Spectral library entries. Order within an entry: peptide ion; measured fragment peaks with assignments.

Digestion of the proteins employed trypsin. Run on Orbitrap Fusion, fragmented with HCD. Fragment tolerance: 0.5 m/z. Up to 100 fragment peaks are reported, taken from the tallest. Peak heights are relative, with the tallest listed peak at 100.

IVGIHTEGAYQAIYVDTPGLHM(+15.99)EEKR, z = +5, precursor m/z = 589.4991
119.2	5	?
129.2	7	?
136.2	100	imm Y
137.1	11	?
157.2	5	y1-H2O
175.2	11	y1
185.2	22	a2
200.2	5	?
213.2	10	b2
215.2	5	?
235.2	26	?
249.2	8	?
263.2	9	?
277.2	6	?
292.2	9	?
303.3	13	y2
316.2	5	?
378.2	8	?
415.3	5	y3-NH3
423.5	6	?
439.9	8	b9 2+
476.3	8	?
479.4	12	?
507.5	14	?
508.5	10	?
515.1	8	?
516.2	5	?
521.6	15	b10 2+
525.1	23	?
526.1	6	?
529.0	12	?
530.0	20	?
531.0	6	?
553.4	7	?
557.1	66	y9 2+
558.0	8	?
561.3	5	?
562.5	6	?
564.5	9	?
571.6	7	?
575.5	15	?
576.5	9	?
580.5	6	?
581.3	5	?
583.4	5	?
585.6	31	b11 2+
598.5	5	?
607.5	36	y10 2+
608.4	11	?
612.4	5	?
620.8	11	?
621.5	14	b6
622.3	5	b6 M+1
624.1	7	?
625.1	6	?
633.1	12	?
644.4	7	?
647.6	5	?
648.5	5	?
655.8	8	?
656.5	10	?
664.9	19	y11 2+
665.5	22	?
666.4	14	?
667.4	5	?
682.7	14	?
683.6	5	?
688.4	7	?
705.5	6	?
708.5	5	y5
714.7	25	?
715.6	11	?
746.4	6	?
755.5	6	?
764.2	19	?
765.2	9	?
781.5	10	?
782.5	6	?
787.2	8	y13-H2O 2+
788.3	5	?
796.2	45	y13 2+
797.1	14	?
829.4	5	?
845.5	8	y6
846.6	11	?
847.5	6	?
852.7	7	y14 2+
878.6	37	b9
879.6	20	b9 M+1
952.6	6	?
957.5	10	?
958.5	9	y7
964.5	5	?
1028.6	7	?
1041.7	16	b10
1042.7	10	b10 M+1
1048.6	12	?
1049.6	9	?
1112.7	14	y9
1113.6	8	y9 M+1
Probability correct: 0.99